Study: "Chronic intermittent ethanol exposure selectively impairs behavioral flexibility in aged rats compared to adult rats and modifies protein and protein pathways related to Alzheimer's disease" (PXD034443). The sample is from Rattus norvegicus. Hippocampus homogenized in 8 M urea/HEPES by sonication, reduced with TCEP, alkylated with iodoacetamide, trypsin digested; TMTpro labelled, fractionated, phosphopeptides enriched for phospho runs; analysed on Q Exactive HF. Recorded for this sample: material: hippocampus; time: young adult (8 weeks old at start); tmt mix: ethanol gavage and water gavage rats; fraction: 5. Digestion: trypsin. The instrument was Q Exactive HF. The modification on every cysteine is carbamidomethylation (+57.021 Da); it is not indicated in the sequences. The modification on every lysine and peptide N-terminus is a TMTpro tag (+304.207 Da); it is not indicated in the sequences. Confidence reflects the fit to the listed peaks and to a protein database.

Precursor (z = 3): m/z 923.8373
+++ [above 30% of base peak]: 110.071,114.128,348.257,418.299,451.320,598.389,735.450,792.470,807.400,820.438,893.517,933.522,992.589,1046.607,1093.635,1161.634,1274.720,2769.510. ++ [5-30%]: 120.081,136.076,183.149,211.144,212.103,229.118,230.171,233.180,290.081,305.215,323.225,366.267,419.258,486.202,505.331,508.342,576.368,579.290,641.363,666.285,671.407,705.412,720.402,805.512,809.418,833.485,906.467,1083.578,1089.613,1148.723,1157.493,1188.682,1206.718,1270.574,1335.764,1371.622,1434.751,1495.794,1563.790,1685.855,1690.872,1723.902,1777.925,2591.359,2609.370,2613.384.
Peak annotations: 110.07 [Imm-H], 120.08 [Imm-F], 229.12 [internal DL], 290.08 [internal CE], 305.22 [tag ion], 418.30 [b1], 451.32 [y1], 505.33 [b2], 576.37 [b3], 598.39 [y2], 705.41 [b4], 735.45 [y3], 792.47 [y4], 820.44 [b5], 893.52 [y5], 933.52 [b6], 992.59 [y6], 1046.61 [b7], 1093.64 [y7], 1161.63 [b8], 1206.72 [y8], 1274.72 [b9], 1335.76 [y9], 1434.75 [b10], 1495.79 [y10], 1563.79 [b11], 1723.90 [y12], 1777.93 [b13], 2769.51 [parent]
Sequences that fit: {"ISAEDLIDLCELTVTGHFK": 0.99}
Modifications: only the fixed ones
Chemical formula: C111[13C]14H203N25[15N]4O38S
Precursor error: -0.5 ppm
Explained intensity: 65%
Bond coverage: 18 of 18
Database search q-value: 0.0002
Measured neutral mass: 2768.490 Da
Order not fixed by the main ion series: none